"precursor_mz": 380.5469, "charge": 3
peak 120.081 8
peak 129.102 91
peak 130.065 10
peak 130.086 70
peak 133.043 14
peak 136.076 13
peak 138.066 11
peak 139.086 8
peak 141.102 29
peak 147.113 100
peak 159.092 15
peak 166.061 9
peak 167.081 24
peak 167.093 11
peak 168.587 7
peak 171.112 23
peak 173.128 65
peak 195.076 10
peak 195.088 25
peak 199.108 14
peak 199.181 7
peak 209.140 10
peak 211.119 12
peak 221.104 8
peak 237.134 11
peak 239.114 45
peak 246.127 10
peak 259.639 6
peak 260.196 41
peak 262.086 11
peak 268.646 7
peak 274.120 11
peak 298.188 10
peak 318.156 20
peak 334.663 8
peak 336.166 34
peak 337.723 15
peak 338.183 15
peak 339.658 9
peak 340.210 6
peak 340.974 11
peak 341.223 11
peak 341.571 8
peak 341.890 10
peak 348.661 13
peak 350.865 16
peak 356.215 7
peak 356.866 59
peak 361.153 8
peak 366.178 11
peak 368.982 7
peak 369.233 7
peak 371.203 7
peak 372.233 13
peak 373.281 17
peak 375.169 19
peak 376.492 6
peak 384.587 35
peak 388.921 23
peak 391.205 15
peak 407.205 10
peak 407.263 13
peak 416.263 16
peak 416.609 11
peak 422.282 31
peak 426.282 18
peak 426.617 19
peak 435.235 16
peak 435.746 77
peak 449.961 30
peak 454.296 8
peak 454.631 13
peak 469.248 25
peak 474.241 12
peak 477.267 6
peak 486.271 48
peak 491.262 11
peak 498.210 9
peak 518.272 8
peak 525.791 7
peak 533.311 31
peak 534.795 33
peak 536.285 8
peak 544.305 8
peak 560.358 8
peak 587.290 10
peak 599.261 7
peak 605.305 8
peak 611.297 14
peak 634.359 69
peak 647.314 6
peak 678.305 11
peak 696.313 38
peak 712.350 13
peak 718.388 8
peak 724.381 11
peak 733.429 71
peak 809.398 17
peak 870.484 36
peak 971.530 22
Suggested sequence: APTHVTC[Carbamidomethyl]ILK
Posterior probability: 99%
Formula: C50H86N14O14S | Calculated mass: 1138.6169 Da | Precursor mass error: +1.8 ppm | Explained intensity: 51% | Backbone bonds with an ion: 9 of 9 | From protein: von Willebrand factor A domain-containing protein 8 (LOC113501696, A0A7E5WDE9) | Residues: 831-840 | Protein's organism: Trichoplusia ni | Residues whose order the peaks leave open: none
Peak identities:
- y1-H2O, 129.102
- y1-NH3, 130.086
- imm C(cam), 133.043
- a2, 141.102
- y1, 147.113
- y2, 260.196
- int(PTH-H2O), 318.156
- int(PTH), 336.166
- int(THV), 338.183
- y9+++, 356.866
- int(VTC[Carbamidomethyl]), 361.153
- y3, 373.281
- b7-H2O++, 375.169
- b4, 407.205
- int(PTHV), 435.235
- y7++, 435.746
- int(VTC[Carbamidomethyl]I), 474.241
- y8-H2O++, 477.267
- y8++, 486.271
- int(HVTC[Carbamidomethyl]), 498.210
- y9-H2O++, 525.791
- y4, 533.311
- y9++, 534.795
- int(PTHVT), 536.285
- y5, 634.359
- int(PTHVTC[Carbamidomethyl]), 696.313
- y6, 733.429
- y7, 870.484
- y8, 971.530

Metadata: Species of origin: Trichoplusia ni. Recorded for this sample: strain: High Five cells; material: purified recombinant human UBR4/KCMF1/CALM1 complex with copurified insect proteins; extract: HisTrap affinity and size-exclusion purification. Protein digestion was performed with trypsin. The instrument was Orbitrap Exploris 480, and the fragmentation method was HCD.